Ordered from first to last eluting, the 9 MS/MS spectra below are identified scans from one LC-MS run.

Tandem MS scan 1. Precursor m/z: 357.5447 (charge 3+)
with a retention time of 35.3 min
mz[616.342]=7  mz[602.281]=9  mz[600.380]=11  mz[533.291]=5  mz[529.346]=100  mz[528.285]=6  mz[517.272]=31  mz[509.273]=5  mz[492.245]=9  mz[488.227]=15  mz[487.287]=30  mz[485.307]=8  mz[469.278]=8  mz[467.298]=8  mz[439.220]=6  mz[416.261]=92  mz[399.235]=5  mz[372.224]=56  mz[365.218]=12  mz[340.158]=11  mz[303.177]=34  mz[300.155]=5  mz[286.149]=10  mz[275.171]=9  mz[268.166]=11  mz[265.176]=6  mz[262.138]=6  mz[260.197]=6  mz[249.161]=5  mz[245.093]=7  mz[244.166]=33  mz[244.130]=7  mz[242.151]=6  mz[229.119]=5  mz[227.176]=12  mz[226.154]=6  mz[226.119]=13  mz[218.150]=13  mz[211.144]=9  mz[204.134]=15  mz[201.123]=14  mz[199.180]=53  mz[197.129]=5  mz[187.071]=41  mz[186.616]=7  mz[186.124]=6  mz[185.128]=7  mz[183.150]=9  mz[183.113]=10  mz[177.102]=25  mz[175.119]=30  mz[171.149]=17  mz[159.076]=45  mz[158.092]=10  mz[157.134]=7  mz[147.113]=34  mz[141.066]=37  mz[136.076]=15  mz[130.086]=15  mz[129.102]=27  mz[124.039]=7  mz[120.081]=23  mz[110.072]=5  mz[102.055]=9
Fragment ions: 147.113 = y1, 260.197 = y2, 533.291 = y5, 226.154 = b2, 467.298 = b5, 129.102 = y1-18, 130.086 = y1-17, 197.129 = b4-17^2
Candidate sequences:
1) KPIAGASDALK (90%)
Bonds covered: 5 of 10
Stretches of unproven order: K1-P2, I3-G5, S7-A9

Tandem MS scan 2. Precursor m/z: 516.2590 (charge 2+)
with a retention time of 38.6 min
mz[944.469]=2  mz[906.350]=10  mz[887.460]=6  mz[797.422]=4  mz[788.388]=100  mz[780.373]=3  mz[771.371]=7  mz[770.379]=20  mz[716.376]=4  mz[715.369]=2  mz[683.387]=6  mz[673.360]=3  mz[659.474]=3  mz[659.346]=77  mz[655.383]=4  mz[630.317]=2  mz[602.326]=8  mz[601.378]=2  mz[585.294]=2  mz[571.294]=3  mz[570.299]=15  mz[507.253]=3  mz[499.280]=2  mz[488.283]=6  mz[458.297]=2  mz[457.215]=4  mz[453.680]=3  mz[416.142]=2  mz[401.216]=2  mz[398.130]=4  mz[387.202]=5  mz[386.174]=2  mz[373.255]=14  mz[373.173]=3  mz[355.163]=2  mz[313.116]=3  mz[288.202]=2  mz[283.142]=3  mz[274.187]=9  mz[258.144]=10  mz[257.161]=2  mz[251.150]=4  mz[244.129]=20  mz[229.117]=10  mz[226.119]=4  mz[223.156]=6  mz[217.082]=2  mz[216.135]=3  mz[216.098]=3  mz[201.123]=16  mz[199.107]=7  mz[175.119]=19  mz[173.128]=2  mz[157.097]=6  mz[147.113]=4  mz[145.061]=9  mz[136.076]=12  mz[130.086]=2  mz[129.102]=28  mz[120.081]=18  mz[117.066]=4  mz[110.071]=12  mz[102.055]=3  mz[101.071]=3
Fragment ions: 175.119 = y1, 274.187 = y2, 373.255 = y3, 488.283 = y4, 602.326 = y5, 659.346 = y6, 788.388 = y7, 887.460 = y8, 145.061 = b2, 244.129 = b3, 373.173 = b4, 257.161 = y2-17, 585.294 = y5-17, 770.379 = y7-18, 226.119 = b3-18, 355.163 = b4-18, 117.066 = a2, 216.135 = a3, 507.253 = p-18^2, 129.102 = internal-GV-28, 157.097 = internal-GV, 201.123 = internal-VE-28, 229.117 = internal-VE, 416.142 = internal-EGND, 102.055 = immonium E
Candidate sequences:
1) SGVEGNDVVR (99%)
Bonds covered: 8 of 9
Stretches of unproven order: S1-G2

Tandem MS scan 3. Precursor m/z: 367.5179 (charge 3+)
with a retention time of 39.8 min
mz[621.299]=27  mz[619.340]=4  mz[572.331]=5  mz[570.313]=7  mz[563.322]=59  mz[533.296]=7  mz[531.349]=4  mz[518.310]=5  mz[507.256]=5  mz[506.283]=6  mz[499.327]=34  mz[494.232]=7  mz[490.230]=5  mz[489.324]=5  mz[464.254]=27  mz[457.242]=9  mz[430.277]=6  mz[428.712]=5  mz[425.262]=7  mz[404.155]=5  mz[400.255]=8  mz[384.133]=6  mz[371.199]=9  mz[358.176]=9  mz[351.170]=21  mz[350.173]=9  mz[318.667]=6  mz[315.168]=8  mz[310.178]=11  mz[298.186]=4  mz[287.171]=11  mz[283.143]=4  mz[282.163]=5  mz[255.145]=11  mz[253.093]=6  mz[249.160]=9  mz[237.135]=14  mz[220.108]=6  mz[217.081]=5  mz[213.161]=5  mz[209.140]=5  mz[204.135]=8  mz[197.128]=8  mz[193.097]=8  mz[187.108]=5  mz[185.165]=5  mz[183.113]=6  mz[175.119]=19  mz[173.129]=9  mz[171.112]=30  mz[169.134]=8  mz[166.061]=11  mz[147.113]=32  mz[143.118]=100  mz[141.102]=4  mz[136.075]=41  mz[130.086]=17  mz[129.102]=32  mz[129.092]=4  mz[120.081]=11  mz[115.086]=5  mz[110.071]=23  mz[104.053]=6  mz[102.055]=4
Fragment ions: 147.113 = y1, 371.199 = y6^2, 428.712 = y7^2, 494.232 = y8^2, 129.102 = y1-18, 130.086 = y1-17, 102.055 = immonium E, 104.053 = immonium M, 110.071 = immonium H
Candidate sequences:
1) LMDHLENTK (90%)
Bonds covered: 4 of 8
Stretches of unproven order: H4-T8

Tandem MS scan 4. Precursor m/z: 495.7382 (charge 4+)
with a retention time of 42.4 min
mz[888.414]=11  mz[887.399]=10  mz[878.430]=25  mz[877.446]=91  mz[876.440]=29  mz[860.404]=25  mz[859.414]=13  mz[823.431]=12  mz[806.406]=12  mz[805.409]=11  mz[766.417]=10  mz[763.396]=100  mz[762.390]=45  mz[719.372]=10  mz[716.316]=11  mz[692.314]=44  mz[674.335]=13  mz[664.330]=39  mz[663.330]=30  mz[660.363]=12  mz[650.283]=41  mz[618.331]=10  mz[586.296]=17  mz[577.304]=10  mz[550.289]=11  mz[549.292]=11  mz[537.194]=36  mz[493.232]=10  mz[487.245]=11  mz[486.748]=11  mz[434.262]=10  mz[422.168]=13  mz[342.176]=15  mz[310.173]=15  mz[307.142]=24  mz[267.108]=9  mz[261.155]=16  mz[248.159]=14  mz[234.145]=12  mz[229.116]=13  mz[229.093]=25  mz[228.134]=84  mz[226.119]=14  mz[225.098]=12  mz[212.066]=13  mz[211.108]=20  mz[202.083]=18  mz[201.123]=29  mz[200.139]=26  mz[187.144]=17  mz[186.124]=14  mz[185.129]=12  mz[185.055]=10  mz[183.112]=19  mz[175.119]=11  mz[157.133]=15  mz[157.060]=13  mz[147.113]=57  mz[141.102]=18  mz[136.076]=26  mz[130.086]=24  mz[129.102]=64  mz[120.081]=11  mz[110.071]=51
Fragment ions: 147.113 = y1, 261.155 = y2, 660.363 = y6, 823.431 = y7, 586.296 = y10^2, 202.083 = b2, 860.404 = b15^2, 129.102 = y1-18, 130.086 = y1-17, 806.406 = y7-17, 185.055 = b2-17, 110.071 = immonium H, 136.076 = immonium Y
Candidate sequences:
1) SNNEHNLPNHYTNLANK (90%)
Bonds covered: 6 of 16
Stretches of unproven order: S1-N2, N3-L7, P8-H10, T12-A15

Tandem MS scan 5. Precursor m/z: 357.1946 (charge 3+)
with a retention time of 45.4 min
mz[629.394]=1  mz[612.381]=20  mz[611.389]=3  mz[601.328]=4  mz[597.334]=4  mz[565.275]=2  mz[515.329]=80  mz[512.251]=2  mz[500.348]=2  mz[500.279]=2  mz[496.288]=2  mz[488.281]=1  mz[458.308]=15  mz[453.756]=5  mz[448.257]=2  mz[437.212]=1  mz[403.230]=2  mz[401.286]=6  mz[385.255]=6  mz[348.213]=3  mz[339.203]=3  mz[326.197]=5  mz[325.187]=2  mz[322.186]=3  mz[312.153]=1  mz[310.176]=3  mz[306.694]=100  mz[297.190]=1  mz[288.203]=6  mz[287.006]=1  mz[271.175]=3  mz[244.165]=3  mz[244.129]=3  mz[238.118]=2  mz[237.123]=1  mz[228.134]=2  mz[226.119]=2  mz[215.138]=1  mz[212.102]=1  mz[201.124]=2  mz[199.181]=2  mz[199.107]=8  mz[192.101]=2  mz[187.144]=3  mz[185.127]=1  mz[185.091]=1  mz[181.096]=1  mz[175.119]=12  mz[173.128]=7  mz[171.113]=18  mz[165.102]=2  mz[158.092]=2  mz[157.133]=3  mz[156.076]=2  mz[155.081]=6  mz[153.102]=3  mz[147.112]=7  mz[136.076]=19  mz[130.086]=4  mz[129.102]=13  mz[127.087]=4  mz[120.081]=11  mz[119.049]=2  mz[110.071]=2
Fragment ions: 147.112 = y1, 310.176 = y2, 403.230 = y6^2, 453.756 = y7^2, 129.102 = y1-18, 130.086 = y1-17, 237.123 = a2, 136.076 = immonium Y
Candidate sequences:
1) YTLRPEYK (90%)
Bonds covered: 4 of 7
Stretches of unproven order: L3-E6

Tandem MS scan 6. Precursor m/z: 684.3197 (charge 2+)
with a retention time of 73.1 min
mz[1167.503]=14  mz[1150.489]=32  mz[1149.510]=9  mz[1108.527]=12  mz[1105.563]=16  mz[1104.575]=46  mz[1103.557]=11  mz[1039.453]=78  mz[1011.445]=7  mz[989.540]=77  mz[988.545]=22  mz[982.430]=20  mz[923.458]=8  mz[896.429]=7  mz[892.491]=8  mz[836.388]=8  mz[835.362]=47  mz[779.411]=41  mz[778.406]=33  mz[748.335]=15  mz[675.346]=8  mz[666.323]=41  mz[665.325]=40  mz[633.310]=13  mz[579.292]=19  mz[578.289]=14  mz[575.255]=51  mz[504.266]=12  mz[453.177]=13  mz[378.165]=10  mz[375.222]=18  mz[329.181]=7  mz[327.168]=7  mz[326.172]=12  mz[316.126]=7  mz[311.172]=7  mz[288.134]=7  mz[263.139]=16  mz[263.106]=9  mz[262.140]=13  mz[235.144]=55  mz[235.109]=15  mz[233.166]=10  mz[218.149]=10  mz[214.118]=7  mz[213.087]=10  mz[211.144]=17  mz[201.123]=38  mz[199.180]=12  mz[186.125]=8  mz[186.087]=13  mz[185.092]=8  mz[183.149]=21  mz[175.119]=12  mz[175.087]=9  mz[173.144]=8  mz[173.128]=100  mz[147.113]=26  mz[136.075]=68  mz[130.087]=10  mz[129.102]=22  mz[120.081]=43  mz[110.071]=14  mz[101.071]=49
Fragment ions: 147.113 = y1, 262.140 = y2, 375.222 = y3, 504.266 = y4, 633.310 = y5, 748.335 = y6, 835.362 = y7, 982.430 = y8, 1039.453 = y9, 1167.503 = y10, 201.123 = b2, 329.181 = b3, 129.102 = y1-18, 130.087 = y1-17, 1149.510 = y10-18, 1150.489 = y10-17, 575.255 = y10-18^2, 311.172 = b3-18, 173.128 = a2, 101.071 = immonium Q, 120.081 = immonium F
Candidate sequences:
1) SLQGFSDEELDK (99%)
Bonds covered: 10 of 11
Stretches of unproven order: S1-L2
Probably co-isolated: YVDPILSGTSSAR (2+), giving 175.119 = y1, 263.139 = b2, 378.165 = b3, 578.289 = y6, 665.325 = y7, 778.406 = y8, 988.545 = y10

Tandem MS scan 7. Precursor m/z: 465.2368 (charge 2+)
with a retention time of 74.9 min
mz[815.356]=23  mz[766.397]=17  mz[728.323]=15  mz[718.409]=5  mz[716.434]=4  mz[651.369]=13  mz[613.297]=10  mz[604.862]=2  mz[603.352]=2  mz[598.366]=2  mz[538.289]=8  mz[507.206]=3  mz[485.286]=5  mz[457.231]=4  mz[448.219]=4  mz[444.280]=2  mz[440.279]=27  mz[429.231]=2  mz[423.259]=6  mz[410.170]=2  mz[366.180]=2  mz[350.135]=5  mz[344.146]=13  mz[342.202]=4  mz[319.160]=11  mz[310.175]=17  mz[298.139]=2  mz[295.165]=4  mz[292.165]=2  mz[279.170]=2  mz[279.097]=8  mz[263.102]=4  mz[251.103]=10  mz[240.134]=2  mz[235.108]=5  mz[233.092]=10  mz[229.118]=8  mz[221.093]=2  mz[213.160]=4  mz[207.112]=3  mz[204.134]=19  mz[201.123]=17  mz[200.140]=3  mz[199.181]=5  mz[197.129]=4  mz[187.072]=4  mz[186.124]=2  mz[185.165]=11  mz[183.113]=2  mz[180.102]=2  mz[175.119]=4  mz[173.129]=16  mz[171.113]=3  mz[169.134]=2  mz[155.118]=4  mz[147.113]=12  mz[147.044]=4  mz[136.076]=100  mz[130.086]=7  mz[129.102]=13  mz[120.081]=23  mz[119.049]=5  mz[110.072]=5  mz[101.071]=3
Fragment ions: 147.113 = y1, 310.175 = y2, 423.259 = y3, 538.289 = y4, 651.369 = y5, 766.397 = y6, 279.097 = b2, 507.206 = b4, 129.102 = y1-18, 130.086 = y1-17, 292.165 = y2-18, 251.103 = a2, 342.202 = internal-IDI, 344.146 = internal-DID, 457.231 = internal-DIDI, 136.076 = immonium Y
Candidate sequences:
1) YDIDIYK (99%)
Bonds covered: 6 of 6
Stretches of unproven order: none

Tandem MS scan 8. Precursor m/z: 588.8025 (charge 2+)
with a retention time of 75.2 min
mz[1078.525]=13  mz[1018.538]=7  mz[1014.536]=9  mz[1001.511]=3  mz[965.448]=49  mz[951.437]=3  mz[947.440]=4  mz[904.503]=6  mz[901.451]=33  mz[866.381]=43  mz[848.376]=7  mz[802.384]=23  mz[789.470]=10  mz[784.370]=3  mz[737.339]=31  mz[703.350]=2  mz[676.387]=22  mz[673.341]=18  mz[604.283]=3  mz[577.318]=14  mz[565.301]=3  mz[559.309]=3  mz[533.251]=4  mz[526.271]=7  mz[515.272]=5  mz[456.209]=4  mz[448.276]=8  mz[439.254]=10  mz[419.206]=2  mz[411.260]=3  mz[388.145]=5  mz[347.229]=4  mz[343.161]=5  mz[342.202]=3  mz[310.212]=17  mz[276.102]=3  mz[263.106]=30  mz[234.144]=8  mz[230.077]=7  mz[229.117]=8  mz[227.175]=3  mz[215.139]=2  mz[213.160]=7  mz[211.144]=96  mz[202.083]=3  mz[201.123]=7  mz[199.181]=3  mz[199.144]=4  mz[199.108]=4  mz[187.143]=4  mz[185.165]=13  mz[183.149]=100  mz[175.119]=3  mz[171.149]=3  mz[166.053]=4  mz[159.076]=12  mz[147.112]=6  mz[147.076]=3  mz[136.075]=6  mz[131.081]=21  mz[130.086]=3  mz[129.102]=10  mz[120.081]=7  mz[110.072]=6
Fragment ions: 147.112 = y1, 234.144 = y2, 347.229 = y3, 448.276 = y4, 577.318 = y5, 676.387 = y6, 789.470 = y7, 904.503 = y8, 1018.538 = y9, 159.076 = b2, 388.145 = b4, 129.102 = y1-18, 130.086 = y1-17, 559.309 = y5-18, 1001.511 = y9-17, 131.081 = a2
Candidate sequences:
1) SANDLVETLSK (90%)
Bonds covered: 9 of 10
Stretches of unproven order: S1-A2

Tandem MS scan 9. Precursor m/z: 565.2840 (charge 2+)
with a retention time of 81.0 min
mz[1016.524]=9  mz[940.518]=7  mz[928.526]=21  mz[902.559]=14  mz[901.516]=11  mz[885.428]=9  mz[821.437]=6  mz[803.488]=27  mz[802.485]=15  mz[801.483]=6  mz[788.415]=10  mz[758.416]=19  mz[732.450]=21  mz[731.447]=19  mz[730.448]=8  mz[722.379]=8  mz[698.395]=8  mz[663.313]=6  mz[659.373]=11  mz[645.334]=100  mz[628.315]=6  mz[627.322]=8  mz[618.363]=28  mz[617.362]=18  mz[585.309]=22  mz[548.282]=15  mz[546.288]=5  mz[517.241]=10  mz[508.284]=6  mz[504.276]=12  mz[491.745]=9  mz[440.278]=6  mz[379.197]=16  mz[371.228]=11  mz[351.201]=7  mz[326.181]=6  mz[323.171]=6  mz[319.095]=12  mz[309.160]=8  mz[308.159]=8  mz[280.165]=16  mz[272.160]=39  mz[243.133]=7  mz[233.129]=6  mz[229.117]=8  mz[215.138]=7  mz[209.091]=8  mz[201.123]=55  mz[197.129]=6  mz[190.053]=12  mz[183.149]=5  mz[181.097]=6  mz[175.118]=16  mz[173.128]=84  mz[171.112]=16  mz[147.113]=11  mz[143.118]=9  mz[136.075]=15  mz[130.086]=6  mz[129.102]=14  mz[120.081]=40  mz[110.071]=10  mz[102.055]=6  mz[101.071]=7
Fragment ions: 175.118 = y1, 585.309 = y5, 698.395 = y6, 940.518 = y8, 190.053 = b1, 319.095 = b2, 101.071 = immonium Q, 102.055 = immonium E
Candidate sequences:
1) (+42.01)-M(+15.99)ELLPQGQR (90%)
Bonds covered: 5 of 8
Stretches of unproven order: P5-Q8
Probably co-isolated: EPVALIETVR (2+), giving 504.276 = y4, 617.362 = y5, 730.448 = y6, 801.483 = y7

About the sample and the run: The proteins underwent trypsin digestion. The peptide ions were fragmented by HCD.